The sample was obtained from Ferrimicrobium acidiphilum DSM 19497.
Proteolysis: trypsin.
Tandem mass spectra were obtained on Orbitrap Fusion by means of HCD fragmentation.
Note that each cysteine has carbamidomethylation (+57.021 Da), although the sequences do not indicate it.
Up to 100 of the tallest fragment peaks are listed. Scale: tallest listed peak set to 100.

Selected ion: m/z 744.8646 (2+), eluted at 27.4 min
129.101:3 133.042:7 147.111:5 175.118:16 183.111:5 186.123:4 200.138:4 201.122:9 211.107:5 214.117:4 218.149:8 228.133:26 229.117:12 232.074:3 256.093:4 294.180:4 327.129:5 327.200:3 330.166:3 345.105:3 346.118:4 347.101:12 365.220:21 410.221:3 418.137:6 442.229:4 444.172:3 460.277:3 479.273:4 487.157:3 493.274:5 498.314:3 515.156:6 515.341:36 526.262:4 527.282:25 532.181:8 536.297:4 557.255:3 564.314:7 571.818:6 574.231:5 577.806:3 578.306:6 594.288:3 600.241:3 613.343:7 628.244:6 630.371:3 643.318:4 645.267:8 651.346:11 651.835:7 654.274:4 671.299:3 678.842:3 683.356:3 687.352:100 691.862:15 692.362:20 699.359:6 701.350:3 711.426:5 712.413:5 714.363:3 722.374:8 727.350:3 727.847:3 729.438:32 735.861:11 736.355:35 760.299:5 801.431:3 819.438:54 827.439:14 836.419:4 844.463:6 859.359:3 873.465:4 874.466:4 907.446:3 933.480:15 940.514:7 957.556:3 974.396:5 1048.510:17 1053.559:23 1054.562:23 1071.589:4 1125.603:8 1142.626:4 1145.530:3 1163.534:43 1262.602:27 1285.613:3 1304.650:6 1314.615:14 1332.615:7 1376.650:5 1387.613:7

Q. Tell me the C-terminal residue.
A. Residue: arginine (R).

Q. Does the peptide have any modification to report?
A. Nope.

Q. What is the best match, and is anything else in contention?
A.
  DACANLDVDALRR | 99%

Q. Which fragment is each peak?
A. y12(2+) (687.352), y4 (515.341), p-NH3(2+) (736.355), y6 (729.438), y9-NH3 (1054.562), y6(2+) (365.220), y1 (175.118), b12 (1314.615), y7-NH3 (827.439), int(LD) (229.117), b3 (347.101), p-H2O(2+) (735.861), int(LD-CO) (201.122), b6 (645.267), b5 (532.181), y10-NH3 (1125.603), y11(2+) (651.835), y8-NH3 (940.514), y5-NH3 (613.343), imm C(cam) (133.042), b4 (418.137), b5-NH3 (515.156), y7 (844.463), b6-NH3 (628.244), y10(2+) (571.818), y6-NH3 (712.413), b7 (760.299), b9 (974.396), y6-H2O (711.426), y9(2+) (536.297), y9 (1071.589), y8(2+) (479.273), y10 (1142.626), int(CAN) (346.118), y11-NH3(2+) (643.318), y4-NH3 (498.314), int(AC) (232.074), y8 (957.556), y5 (630.371), y12-NH3(2+) (678.842), y11-NH3 (1285.613), b8 (859.359)
Another precursor seems to contribute: INVDDNPASAQAFK, 2+, precursor 745.37. Ions: y1 (147.111), b2 (228.133), y2 (294.180), b3 (327.200), b4 (442.229), y4 (493.274), b5 (557.255), y5 (564.314), y6 (651.346), b6 (671.299), y8 (819.438), y9 (933.480), y10 (1048.510), y11 (1163.534), y12 (1262.602), y13 (1376.650)